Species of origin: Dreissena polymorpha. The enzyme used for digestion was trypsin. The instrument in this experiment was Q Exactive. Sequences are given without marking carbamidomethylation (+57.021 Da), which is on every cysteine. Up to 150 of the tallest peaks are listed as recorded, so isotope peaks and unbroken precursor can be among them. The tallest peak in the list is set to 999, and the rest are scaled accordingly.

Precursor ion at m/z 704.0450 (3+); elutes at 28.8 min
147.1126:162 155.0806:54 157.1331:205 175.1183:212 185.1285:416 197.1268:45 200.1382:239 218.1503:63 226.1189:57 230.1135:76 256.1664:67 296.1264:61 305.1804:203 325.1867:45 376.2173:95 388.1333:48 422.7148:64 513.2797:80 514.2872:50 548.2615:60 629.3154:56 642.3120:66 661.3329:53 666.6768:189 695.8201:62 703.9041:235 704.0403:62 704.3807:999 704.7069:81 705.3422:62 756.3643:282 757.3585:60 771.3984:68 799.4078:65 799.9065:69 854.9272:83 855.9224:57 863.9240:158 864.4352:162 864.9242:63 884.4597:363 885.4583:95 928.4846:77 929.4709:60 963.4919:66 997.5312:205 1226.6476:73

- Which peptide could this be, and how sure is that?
  LAAKEEELTQLKNEHASAK, 0.99

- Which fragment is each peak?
  b2 at 185.13 | b8 at 884.46 | y7 at 756.36 | y2-H2O at 200.14 | y9 at 997.53 | a2 at 157.13 | y3 at 305.18 | y1 at 147.11 | y15++ at 863.92 | b8 iso1 at 885.46 | y4 at 376.22 | y15-H2O++ at 854.93 | y5 at 513.28 | int(TQ) at 230.11 | b11 at 1226.65 | y14++ iso1 at 799.91 | b7 at 771.40 | b3 at 256.17 | y6 at 642.31 | y17++ at 963.49 | y14++ at 799.41 | y2 at 218.15 | parent+++ at 704.04 | y5 iso1 at 514.29 | int(EEE) at 388.13

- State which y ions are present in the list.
  y1, y2, y3, y4, y5, y6, y7, y9, y14, y15 and y17.

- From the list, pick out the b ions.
  b2, b3, b7, b8 and b11.

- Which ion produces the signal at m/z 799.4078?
  The annotation at m/z 799.4078 is y14++, which stands for the last 14 residues (EELTQLKNEHASAK), charge 2+.